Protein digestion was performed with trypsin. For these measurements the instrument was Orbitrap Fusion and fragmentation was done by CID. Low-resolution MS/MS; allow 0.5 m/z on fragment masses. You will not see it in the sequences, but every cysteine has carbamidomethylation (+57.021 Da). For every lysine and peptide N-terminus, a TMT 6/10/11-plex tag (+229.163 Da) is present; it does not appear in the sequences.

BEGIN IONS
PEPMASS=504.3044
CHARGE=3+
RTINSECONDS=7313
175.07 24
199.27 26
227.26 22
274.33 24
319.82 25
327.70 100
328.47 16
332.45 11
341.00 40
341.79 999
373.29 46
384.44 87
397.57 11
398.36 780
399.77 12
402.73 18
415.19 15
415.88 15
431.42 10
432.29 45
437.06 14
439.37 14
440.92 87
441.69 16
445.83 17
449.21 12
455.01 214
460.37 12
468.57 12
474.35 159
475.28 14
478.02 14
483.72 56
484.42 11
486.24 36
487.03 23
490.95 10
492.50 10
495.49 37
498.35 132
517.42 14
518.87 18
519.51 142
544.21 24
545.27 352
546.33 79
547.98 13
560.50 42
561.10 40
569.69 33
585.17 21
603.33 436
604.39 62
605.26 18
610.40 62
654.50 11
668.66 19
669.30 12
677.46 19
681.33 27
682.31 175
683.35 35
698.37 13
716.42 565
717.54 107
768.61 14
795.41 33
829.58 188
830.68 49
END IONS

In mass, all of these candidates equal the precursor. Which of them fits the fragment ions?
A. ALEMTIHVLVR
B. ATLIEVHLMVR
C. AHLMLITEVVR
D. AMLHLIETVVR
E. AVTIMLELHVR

The answer is D, AMLHLIETVVR. Compare the matched b and y ions: 5 for A, 6 for B, 14 for C, 19 for D and 4 for E.

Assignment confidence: 99%
Matched peaks: 175.07 [y1]; 274.33 [y2]; 341.79 [b4^2]; 373.29 [y3]; 398.36 [b5^2]; 432.29 [b2]; 455.01 [b6^2]; 474.35 [y4]; 475.28 [y4 iso1]; 483.72 [y8^2]; 498.35 [parent-18^3]; 519.51 [b7^2]; 545.27 [b3]; 546.33 [b3 iso1]; 603.33 [y5]; 604.39 [y5 iso1]; 610.40 [b9-18^2]; 682.31 [b4]; 683.35 [b4 iso1]; 716.42 [y6]; 717.54 [y6 iso1]; 795.41 [b5]; 829.58 [y7]; 830.68 [y7 iso1]